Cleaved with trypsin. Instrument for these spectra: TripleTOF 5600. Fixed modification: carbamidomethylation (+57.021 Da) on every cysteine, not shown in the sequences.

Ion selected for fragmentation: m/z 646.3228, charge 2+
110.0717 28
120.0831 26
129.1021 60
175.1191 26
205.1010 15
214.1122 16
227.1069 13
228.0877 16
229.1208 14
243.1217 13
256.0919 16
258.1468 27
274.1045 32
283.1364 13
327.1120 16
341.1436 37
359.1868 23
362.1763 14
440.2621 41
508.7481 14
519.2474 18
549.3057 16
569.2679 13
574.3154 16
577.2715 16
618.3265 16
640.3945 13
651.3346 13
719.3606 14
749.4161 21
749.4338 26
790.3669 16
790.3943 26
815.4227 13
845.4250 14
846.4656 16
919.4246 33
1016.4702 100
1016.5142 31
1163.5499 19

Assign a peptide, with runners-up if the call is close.
KFPENVECLR
Certainty: confident, 99%
Lower-ranked matches: n/a

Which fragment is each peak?
y1 +R = 175.1191, y4 +ECL = 577.2715, y6 +NV = 790.3943, y7 +E = 919.4246, y8 +P = 1016.4702, y8++ = 508.7481, y9 +F = 1163.5499, PEN internal = 341.1436, immonium F = 120.0831

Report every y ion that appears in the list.
y1, y4, y6, y7, y8 and y9.